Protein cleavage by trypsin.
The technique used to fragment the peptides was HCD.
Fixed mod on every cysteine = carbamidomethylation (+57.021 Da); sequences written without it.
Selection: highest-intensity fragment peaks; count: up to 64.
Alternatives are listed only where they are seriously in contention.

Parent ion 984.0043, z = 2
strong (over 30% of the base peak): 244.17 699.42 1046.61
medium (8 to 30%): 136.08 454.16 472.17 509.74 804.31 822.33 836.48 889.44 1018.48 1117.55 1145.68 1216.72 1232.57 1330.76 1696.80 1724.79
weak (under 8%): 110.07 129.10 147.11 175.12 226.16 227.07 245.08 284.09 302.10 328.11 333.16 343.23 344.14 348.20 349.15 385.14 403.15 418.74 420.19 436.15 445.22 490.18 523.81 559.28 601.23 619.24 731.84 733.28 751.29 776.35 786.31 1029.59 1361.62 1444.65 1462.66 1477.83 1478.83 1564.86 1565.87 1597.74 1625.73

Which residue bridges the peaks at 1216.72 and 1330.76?
That is a gap of 114.04, so it matches asparagine (N) (residue mass 114.04).

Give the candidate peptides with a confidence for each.
[Acetyl]-DSGTSFNAVPLHPNTVLR
Conf.: 99%

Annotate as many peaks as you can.
- 1046.61: y9
- 699.42: y6
- 822.33: b8
- 472.17: b5-H2O
- 1145.68: y10
- 1330.76: y12
- 836.48: y7
- 1216.72: y11
- 804.31: b8-H2O
- 523.81: y9(2+)
- 619.24: b6-H2O
- 385.14: b4-H2O
- 403.15: b4
- 1462.66: b14-NH3
- 245.08: b2
- 1029.59: y9-NH3
- 227.07: b2-H2O
- 1478.83: y13 iso1
- 751.29: b7
- 284.09: b3-H2O
- 302.10: b3
- 420.19: SFNA internal
- 348.20: PLH internal
- 333.16: FNA internal
- 1477.83: y13
- 1565.87: y14 iso1
- 175.12: y1
- 349.15: SFN internal
- 731.84: b14-NH3(2+)
- 1564.86: y14
- 490.18: b5
- 733.28: b7-H2O
- 110.07: imm. H